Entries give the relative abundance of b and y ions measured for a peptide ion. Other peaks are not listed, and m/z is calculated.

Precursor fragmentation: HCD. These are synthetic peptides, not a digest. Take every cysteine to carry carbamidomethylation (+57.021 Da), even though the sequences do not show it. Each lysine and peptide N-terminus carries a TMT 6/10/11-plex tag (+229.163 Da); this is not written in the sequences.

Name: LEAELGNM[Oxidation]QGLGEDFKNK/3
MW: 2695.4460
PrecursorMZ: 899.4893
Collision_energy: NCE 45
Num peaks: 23
343.254 45 b1
376.276 24 y1
424.292 2 y3^2+
472.297 80 b2
490.319 24 y2
497.826 19 y4^2+
543.334 44 b3
555.340 4 y5^2+
619.861 1 y6^2+
648.372 4 y7^2+
672.377 100 b4
704.914 1 y8^2+
733.424 3 y9^2+
785.461 25 b5
797.454 1 y10^2+
842.482 29 b6
847.577 5 y3
956.525 21 b7
994.645 8 y4
1109.672 3 y5
1238.714 2 y6
1295.736 5 y7
1465.842 2 y9

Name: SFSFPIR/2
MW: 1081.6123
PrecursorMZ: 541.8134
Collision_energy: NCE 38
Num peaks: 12
175.119 100 y1
288.203 2 y2
317.202 17 b1
385.256 15 y3
464.271 14 b2
532.324 6 y4
551.303 63 b3
619.356 9 y5
698.371 90 b4
766.425 11 y6
795.424 8 b5
908.508 13 b6

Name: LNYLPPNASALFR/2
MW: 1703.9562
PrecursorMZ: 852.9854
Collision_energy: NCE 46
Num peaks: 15
175.119 36 y1
322.187 6 y2
343.254 50 b1
435.271 4 y3
438.240 1 y8^2+
457.297 100 b2
506.309 6 y4
620.361 52 b3
664.378 4 y6
733.445 28 b4
778.421 3 y7
875.473 7 y8
972.526 17 y9
1085.610 2 y10
1362.716 1 y12

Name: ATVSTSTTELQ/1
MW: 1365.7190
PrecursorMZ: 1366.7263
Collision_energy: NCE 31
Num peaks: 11
260.160 4 y2
301.207 24 b1
402.255 45 b2
501.323 58 b3
588.355 52 b4
689.403 40 b5
776.435 38 b6
877.483 34 b7
978.531 39 b8
1107.573 100 b9
1220.657 56 b10

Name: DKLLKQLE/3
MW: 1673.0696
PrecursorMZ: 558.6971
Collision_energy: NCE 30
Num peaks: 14
148.060 15 y1
261.145 12 y2
345.197 77 b1
351.731 46 b2^2+
389.203 8 y3
408.273 50 b3^2+
464.815 85 b4^2+
643.444 42 b5^2+
665.447 100 y7^2+
707.473 15 b6^2+
746.461 35 y4
815.539 8 b3
859.545 15 y5
972.629 15 y6

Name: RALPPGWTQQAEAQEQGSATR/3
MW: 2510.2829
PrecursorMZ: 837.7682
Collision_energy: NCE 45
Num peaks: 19
175.119 100 y1
193.639 18 b1^2+
276.167 11 y2
334.226 36 b4^2+
386.271 50 b1
411.263 24 b6^2+
457.308 27 b2
491.257 34 y5
504.303 24 b7^2+
570.393 54 b3
619.316 29 y6
667.445 9 b4
682.885 12 b10^2+
748.358 21 y7
821.519 52 b6
876.417 20 y8
947.454 45 y9
1076.497 23 y10
1147.534 35 y11

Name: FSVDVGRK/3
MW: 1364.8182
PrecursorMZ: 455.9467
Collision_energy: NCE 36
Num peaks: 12
295.203 2 y3^2+
344.737 100 y4^2+
376.276 13 y1
377.239 6 b1
402.250 1 y5^2+
464.271 12 b2
495.301 6 y7^2+
563.339 8 b3
678.366 59 b4
777.434 2 b5
834.456 2 b6
989.594 1 y7

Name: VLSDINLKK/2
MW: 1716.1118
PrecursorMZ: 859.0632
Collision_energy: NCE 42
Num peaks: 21
329.239 100 b1
376.276 50 y1
442.323 37 b2
480.834 4 y4^2+
529.355 13 b3
537.376 11 y5^2+
638.405 2 y7^2+
644.382 90 b4
671.429 5 b8^2+
694.948 3 y8^2+
733.534 32 y2
757.466 15 b5
846.618 16 y3
871.509 30 b6
960.661 18 y4
984.593 9 b7
1073.745 20 y5
1188.772 6 y6
1275.804 10 y7
1341.851 4 b8
1388.888 11 y8

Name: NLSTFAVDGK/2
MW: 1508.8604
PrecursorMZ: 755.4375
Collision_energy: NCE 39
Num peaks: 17
344.213 61 b1
376.276 12 y1
433.297 100 y2
457.297 28 b2
544.329 24 b3
548.324 20 y3
645.377 19 b4
647.393 15 y4
718.430 15 y5
792.445 17 b5
863.482 18 b6
865.498 9 y6
962.551 6 b7
966.546 5 y7
1053.578 6 y8
1077.578 10 b8
1166.662 2 y9

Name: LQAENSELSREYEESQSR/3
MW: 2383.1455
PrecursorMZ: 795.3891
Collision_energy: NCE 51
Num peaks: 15
175.119 54 y1
262.151 17 y2
343.254 75 b1
390.210 7 y3
471.313 100 b2
477.242 29 y4
542.350 55 b3
606.284 17 y5
671.393 47 b4
735.327 10 y6
785.435 26 b5
872.468 12 b6
898.390 11 y7
1001.510 10 b7
1027.433 7 y8

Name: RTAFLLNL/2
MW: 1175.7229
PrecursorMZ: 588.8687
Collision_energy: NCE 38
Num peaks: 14
132.102 12 y1
246.145 35 y2
353.216 36 b4^2+
359.229 5 y3
386.271 6 b1
409.758 89 b5^2+
466.300 89 b6^2+
487.319 3 b2
523.321 100 b7^2+
558.356 6 b3
705.424 26 b4
818.509 55 b5
931.593 27 b6
1045.636 9 b7

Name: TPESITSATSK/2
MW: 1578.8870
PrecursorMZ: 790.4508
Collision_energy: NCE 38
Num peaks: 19
331.218 100 b1
376.276 28 y1
463.308 29 y2
557.313 19 b3
564.355 31 y3
625.346 3 y10^2+
635.393 23 y4
644.345 23 b4
722.425 30 y5
757.429 14 b5
823.472 40 y6
858.477 7 b6
936.556 9 y7
945.509 8 b7
1016.546 6 b8
1023.588 18 y8
1117.594 3 b9
1152.631 3 y9
1249.684 46 y10